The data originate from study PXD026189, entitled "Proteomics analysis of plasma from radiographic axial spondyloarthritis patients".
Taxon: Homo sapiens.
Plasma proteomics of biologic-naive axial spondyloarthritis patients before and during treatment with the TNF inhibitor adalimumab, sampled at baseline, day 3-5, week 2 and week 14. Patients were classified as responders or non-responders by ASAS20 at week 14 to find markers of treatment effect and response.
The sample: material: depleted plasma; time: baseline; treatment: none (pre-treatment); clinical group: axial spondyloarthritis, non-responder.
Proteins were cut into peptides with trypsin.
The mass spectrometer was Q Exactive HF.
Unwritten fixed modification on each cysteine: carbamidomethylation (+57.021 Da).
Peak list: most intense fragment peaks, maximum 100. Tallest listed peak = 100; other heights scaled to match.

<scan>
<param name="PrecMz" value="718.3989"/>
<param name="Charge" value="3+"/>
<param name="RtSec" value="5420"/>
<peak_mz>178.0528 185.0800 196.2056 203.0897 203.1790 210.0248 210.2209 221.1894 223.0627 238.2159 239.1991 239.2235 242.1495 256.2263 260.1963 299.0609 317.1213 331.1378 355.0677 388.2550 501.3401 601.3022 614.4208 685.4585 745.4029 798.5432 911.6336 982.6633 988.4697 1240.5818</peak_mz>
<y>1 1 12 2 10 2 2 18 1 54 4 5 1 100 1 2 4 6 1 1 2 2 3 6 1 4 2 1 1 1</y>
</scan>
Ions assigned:
mz,ion
260.1963,y2 +LK
388.2550,y3 +Q
501.3401,y4 +L
614.4208,y5 +L
685.4585,y6 +A
798.5432,y7 +L
911.6336,y8 +L
982.6633,y9 +A
242.1495,b2 +QL
601.3022,b5-H2O
First choice: QLYN(deam)VEATSYALLALLQLK selected as M+1
Est. probability: 85%
Also possible: something unlisted (15%)
PTMs: deamidation on N4
Chemical formula: C100H162N22O30
Calculated monoisotopic mass: 2151.1827 Da
Neutral mass: 2152.175 Da (M+1 peak)